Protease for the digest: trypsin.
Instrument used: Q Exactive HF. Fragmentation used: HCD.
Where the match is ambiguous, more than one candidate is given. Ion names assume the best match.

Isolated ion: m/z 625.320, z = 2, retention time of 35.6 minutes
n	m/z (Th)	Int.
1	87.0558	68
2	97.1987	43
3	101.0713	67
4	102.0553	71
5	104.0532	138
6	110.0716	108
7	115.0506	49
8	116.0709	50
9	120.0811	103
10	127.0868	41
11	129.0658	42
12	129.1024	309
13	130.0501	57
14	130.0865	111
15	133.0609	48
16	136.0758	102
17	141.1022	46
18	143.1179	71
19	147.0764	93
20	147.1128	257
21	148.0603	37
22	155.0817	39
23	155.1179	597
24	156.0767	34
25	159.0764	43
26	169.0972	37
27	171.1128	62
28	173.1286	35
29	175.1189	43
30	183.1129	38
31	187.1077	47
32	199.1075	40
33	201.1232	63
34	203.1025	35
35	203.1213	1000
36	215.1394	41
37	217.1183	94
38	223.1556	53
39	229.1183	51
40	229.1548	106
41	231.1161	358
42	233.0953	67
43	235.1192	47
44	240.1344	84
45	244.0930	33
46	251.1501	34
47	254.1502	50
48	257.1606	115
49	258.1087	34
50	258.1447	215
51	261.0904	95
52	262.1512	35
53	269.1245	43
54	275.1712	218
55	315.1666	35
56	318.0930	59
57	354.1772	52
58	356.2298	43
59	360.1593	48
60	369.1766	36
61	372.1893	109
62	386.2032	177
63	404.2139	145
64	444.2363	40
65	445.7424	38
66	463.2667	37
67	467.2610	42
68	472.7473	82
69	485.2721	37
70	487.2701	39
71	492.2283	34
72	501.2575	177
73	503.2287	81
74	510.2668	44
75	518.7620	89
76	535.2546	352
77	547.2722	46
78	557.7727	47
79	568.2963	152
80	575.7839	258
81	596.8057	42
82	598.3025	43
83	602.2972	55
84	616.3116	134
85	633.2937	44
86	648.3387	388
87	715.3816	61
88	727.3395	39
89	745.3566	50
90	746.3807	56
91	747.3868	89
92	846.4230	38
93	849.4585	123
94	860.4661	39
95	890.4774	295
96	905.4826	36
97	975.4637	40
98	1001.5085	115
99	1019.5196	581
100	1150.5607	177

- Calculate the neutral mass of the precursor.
  Result 1248.625 Da; calc: (m/z − 1.00728) × 2.

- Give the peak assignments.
  147.1128 → y1 +K
275.1712 → y2 +Q
404.2139 → y3 +E
535.2546 → y4 +M
648.3387 → y5 +L
890.4774 → y6 +K[+114.0429]
445.7424 → y6++
1019.5196 → y7 +E
510.2668 → y7++
1150.5607 → y8 +M
575.7839 → y8++
231.1161 → b2 +VM
360.1593 → b3 +E
602.2972 → b4 +K[+114.0429]
715.3816 → b5 +L
846.4230 → b6 +M
975.4637 → b7 +E
129.1024 → y1-H2O
130.0865 → y1-NH3
257.1606 → y2-H2O
258.1447 → y2-NH3
386.2032 → y3-H2O
1001.5085 → y7-H2O
501.2575 → y7-H2O++
203.1213 → a2
616.3116 → precursor-H2O++
233.0953 → int ME-CO
258.1087 → int EQ
261.0904 → int ME
354.1772 → int EK[+114.0429]-H2O
356.2298 → int K[+114.0429]L
372.1893 → int EK[+114.0429]
467.2610 → int EK[+114.0429]L-H2O
485.2721 → int EK[+114.0429]L
487.2701 → int K[+114.0429]LM
503.2287 → int MEK[+114.0429]
101.0713 → imm Q
102.0553 → imm E
104.0532 → imm M

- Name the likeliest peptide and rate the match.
  VMEK[+114.0429]LMEQK - almost certain, 99%

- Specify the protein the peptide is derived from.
  Kinesin-like protein (zen-4, Q8MQ03), residues 576 to 584.